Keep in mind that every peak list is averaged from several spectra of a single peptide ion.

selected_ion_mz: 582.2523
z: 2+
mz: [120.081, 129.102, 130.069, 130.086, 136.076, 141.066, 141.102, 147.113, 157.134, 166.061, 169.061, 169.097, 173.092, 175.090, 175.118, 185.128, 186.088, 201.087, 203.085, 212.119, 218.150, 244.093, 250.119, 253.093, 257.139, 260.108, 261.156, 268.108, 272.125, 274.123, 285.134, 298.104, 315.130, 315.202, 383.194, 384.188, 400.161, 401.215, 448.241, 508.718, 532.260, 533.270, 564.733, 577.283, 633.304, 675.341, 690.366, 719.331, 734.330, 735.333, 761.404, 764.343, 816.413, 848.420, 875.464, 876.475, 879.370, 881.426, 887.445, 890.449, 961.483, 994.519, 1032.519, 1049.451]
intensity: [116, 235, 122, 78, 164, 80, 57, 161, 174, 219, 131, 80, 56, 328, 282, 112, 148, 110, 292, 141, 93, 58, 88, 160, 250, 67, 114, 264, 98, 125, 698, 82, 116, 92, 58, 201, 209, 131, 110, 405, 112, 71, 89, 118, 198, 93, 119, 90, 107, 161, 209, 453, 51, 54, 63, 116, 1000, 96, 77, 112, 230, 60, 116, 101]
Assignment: FHDMTMPER (near certain, 99%)
Share of listed intensity explained: 38%; Bond coverage: 6 of 8; Protein match: Thymidine phosphorylase (deoA, P07650); Protein positions: 48-56; Species: Escherichia coli
Assignments:
| m/z | ion |
|---|---|
| 120.081 | imm(F) |
| 175.118 | y1 |
| 257.139 | a2 |
| 285.134 | b2 |
| 384.188 | y3-NH3 |
| 400.161 | b3 |
| 401.215 | y3 |
| 508.718 | y8++ |
| 633.304 | y5 |
| 764.343 | y6 |
| 879.370 | y7 |

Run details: The sample comes from Escherichia coli. The fragmentation method was HCD.